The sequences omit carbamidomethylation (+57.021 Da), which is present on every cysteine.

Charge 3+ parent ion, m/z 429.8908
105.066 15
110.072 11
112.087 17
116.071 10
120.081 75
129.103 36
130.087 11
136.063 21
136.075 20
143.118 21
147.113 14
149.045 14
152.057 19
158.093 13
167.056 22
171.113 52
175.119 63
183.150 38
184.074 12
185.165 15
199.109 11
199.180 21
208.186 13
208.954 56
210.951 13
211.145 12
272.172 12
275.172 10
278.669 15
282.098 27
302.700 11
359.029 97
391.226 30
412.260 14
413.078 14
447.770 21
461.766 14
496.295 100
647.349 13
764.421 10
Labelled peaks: no assignments
Proposed peptide: unassigned
Measured neutral mass: 1286.651 Da

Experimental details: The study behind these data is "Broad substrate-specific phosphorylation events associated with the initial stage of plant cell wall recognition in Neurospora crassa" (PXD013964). Biological source: Neurospora crassa. The sample: strain: FGSC 2489; genotype: wild type; medium: Vogel's salts, pre-grown on 2% sucrose; treatment: cellobiose; dose: 0.5%; time: 2 minute; extract: IMAC phosphopeptide enrichment. The instrument used was Q Exactive.